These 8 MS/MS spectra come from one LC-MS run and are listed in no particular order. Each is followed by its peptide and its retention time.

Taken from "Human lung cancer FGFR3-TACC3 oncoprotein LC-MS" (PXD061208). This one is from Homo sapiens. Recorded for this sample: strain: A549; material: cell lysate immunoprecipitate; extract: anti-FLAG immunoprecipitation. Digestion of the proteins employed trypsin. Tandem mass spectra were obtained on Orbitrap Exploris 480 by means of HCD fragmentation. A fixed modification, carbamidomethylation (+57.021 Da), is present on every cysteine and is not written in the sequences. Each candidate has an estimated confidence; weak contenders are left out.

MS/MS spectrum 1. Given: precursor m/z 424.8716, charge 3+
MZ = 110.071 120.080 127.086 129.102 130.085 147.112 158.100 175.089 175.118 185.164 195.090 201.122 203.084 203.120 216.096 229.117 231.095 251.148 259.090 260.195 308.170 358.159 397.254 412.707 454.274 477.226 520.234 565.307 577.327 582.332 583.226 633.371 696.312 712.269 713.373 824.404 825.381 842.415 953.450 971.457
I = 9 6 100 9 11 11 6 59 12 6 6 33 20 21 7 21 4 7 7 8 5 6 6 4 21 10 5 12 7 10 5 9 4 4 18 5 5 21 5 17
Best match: AMVEEMQGHLK, 0.99
Matched peaks: 175.09 (a(2)), 201.12 (internal VE-CO), 842.42 (y(7)), 454.27 (y(4)), 229.12 (internal VE), 203.08 (b(2)), 713.37 (y(6)), 971.46 (y(8)), 565.31 (y(5)-NH3), 130.09 (y(1)-NH3), 147.11 (y(1)), 582.33 (y(5)), 477.23 (y(8)-H2O 2+), 110.07 (imm(H)), 129.10 (y(1)-H2O), 260.20 (y(2)), 259.09 (internal EE), 251.15 (internal HL), 397.25 (y(3)), 358.16 (internal VEE), 308.17 (internal GHL), 825.38 (y(7)-NH3), 824.40 (y(7)-H2O), 953.45 (y(8)-H2O), 231.10 (internal EE-CO), 412.71 (y(7)-H2O 2+)
tR = 27.1 min

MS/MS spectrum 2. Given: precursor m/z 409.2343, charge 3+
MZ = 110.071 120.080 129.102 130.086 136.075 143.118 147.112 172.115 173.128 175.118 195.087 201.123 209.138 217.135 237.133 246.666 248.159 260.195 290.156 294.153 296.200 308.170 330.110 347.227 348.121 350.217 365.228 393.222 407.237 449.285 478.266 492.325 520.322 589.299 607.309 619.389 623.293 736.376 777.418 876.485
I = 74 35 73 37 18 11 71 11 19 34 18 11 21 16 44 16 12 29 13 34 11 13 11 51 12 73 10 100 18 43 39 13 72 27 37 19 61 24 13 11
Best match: LVHVAVEMSLK, 0.99
Matched peaks: 110.07 (imm(H)), 350.22 (b(3)), 129.10 (y(1)-H2O), 520.32 (b(5)), 147.11 (y(1)), 347.23 (y(3)), 237.13 (internal VH), 449.29 (b(4)), 478.27 (y(4)), 130.09 (y(1)-NH3), 607.31 (y(5)), 260.20 (y(2)), 589.30 (y(5)-H2O), 209.14 (internal VH-CO), 173.13 (internal SL-CO), 619.39 (b(6)), 407.24 (internal VHVA), 777.42 (y(7)), 492.33 (a(5)), 308.17 (internal HVA), 348.12 (internal EMS), 330.11 (internal EMS-H2O), 201.12 (internal SL), 876.49 (y(8))
tR = 36.5 min

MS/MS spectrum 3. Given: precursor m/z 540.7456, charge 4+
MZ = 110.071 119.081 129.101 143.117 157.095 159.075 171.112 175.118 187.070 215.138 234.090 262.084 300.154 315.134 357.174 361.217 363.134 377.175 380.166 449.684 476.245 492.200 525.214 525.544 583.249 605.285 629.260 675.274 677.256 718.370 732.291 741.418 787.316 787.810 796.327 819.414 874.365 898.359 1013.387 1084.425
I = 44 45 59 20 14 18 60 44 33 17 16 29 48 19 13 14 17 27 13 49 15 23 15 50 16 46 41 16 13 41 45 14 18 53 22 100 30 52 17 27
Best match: LGELGVQGGHQADGPDHDSDR, 0.99
Matched peaks: 171.11 (b(2)), 129.10 (internal GV-CO), 787.81 (y(15)-NH3 2+), 898.36 (y(8)), 449.68 (y(8) 2+), 300.15 (b(3)), 732.29 (y(14) 2+), 110.07 (imm(H)), 175.12 (y(1)), 629.26 (y(5)), 187.07 (internal GE), 874.37 (y(17) 2+), 377.18 (y(3)), 1084.43 (y(10)), 492.20 (y(4)), 796.33 (y(15) 2+), 143.12 (a(2)), 315.13 (y(5) 2+), 159.08 (internal GE-CO), 787.32 (y(15)-H2O 2+), 1013.39 (y(9)), 675.27 (y(12) 2+), 583.25 (y(17) 3+), 157.10 (internal GV), 380.17 (internal QGGH), 357.17 (internal GELG)
tR = 22.5 min

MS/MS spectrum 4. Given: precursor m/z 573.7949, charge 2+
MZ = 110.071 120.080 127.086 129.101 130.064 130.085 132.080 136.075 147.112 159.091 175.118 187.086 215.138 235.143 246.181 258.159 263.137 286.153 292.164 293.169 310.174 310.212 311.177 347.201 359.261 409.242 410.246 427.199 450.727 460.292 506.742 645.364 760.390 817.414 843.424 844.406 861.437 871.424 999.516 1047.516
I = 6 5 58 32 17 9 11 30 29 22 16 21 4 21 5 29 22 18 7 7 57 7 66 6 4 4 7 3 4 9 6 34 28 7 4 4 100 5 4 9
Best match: VWTDANLTAR, 0.99
Matched peaks: 861.44 (y(8)), 645.36 (y(6)), 258.16 (a(2)), 760.39 (y(7)), 159.09 (imm(W)), 286.15 (b(2)), 175.12 (y(1)), 1047.52 (y(9)), 347.20 (y(3)), 843.42 (y(8)-H2O), 844.41 (y(8)-NH3)
tR = 32.1 min

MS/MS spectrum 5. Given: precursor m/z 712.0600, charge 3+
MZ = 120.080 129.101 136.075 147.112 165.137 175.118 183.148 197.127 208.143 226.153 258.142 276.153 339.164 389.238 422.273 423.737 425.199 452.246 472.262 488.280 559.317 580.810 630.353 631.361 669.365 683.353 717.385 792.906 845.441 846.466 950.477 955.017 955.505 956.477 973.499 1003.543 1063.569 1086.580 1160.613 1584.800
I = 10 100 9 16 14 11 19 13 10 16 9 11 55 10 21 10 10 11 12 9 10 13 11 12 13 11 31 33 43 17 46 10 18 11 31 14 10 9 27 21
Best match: KPPVKPPTEPIGFDLEIEK, 0.99
Matched peaks: 129.10 (y(1)-H2O), 950.48 (y(8)), 792.91 (y(14) 2+), 1160.61 (y(10)), 1584.80 (y(14)), 422.27 (b(4)), 147.11 (y(1)), 226.15 (b(2)), 1003.54 (y(18) 2+), 669.37 (y(18) 3+), 580.81 (y(10) 2+), 631.36 (y(5)), 276.15 (y(2)), 389.24 (y(3)), 425.20 (internal PPTE), 955.02 (y(17) 2+), 208.14 (b(2)-H2O), 1063.57 (y(9)), 120.08 (imm(F)), 258.14 (y(2)-H2O)
tR = 41.4 min

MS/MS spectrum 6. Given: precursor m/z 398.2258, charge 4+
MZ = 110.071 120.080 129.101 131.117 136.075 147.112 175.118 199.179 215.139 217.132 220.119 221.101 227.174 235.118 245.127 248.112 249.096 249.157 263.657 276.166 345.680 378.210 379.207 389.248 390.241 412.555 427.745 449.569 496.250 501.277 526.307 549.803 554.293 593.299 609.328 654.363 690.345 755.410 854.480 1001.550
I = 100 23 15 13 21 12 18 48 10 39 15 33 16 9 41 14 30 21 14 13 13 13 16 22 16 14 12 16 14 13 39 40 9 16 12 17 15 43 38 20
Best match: LLQHPFVTQHLTR, 0.99
Matched peaks: 110.07 (imm(H)), 199.18 (a(2)), 755.41 (y(6)), 245.13 (internal PF), 549.80 (y(9) 2+), 217.13 (internal PF-CO), 526.31 (y(4)), 854.48 (y(7)), 120.08 (imm(F)), 389.25 (y(3)), 1001.55 (y(8)), 175.12 (y(1)), 654.36 (y(5)), 379.21 (internal LQH), 227.17 (b(2)), 412.56 (y(10) 3+), 263.66 (y(4) 2+), 501.28 (y(8) 2+), 276.17 (y(2)), 378.21 (y(6) 2+), 609.33 (y(10)-H2O 2+), 427.75 (y(7) 2+), 215.14 (internal LT), 235.12 (internal HP)
tR = 30.1 min

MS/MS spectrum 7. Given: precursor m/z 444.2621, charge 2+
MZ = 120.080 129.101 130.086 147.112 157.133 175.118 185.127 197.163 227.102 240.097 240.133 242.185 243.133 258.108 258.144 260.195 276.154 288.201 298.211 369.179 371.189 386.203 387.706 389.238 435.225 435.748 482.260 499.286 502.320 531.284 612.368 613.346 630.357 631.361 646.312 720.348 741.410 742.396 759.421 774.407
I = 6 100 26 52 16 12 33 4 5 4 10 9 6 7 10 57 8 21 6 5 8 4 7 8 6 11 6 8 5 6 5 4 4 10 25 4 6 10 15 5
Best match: KQEILEK, 0.98
Matched peaks: 129.10 (y(1)-H2O), 147.11 (y(1)), 130.09 (y(1)-NH3), 759.42 (y(6)), 435.75 (parent-NH3 2+), 258.14 (y(2)-H2O), 631.36 (y(5)), 240.13 (b(2)-NH3), 742.40 (y(6)-NH3), 371.19 (internal QEI), 389.24 (y(3)), 499.29 (b(4)), 276.15 (y(2)), 741.41 (b(6)), 482.26 (b(4)-NH3), 612.37 (b(5)), 502.32 (y(4)), 369.18 (b(3)-NH3), 613.35 (y(5)-H2O), 386.20 (b(3))
tR = 13.8 min

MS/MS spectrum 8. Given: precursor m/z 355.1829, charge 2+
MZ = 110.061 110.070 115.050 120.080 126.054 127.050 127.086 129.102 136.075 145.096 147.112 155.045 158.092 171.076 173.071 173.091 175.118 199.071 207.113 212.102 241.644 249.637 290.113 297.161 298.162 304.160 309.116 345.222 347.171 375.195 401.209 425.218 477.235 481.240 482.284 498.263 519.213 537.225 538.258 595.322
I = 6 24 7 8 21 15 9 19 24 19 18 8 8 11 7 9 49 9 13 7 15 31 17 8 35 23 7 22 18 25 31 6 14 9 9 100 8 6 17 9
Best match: GGPPPER, 0.95
Matched peaks: 498.26 (y(4)), 175.12 (y(1)), 298.16 (y(5) 2+), 401.21 (y(3)), 249.64 (y(4) 2+), 304.16 (y(2)), 595.32 (y(5)), 481.24 (y(4)-NH3), 158.09 (y(1)-NH3), 212.10 (b(3)), 115.05 (b(2))
tR = 1.8 min